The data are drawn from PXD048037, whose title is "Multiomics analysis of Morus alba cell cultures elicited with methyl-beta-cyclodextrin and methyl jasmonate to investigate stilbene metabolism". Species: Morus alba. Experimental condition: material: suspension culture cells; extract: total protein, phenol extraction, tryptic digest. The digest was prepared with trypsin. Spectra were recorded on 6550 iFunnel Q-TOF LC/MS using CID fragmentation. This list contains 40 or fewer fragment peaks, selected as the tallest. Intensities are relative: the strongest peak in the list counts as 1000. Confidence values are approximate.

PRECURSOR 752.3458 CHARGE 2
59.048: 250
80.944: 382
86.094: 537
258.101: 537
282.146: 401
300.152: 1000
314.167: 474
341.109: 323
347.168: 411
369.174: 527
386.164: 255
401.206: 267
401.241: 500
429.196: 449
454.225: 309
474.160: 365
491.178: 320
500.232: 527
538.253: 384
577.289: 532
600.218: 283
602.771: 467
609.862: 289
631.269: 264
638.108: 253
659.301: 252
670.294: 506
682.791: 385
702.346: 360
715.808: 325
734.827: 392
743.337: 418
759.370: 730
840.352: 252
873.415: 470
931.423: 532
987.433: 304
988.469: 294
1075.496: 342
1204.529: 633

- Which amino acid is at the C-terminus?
  Arginine, written R.

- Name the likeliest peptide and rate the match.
  * DAIEAMNGQNLDGR - 99%

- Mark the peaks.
  86.094	imm. L/I
282.146	b_3-H2O
300.152	b_3
314.167	int AIE
347.168	y_3
429.196	b_4
500.232	b_5
538.253	y_10++
602.771	y_11++
631.269	b_6
659.301	y_12++
702.346	y_6
743.337	precursor-H2O++
759.370	y_7
873.415	y_8
987.433	y_9-NH3
1075.496	y_10
1204.529	y_11

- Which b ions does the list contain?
  b3, b4, b5 and b6.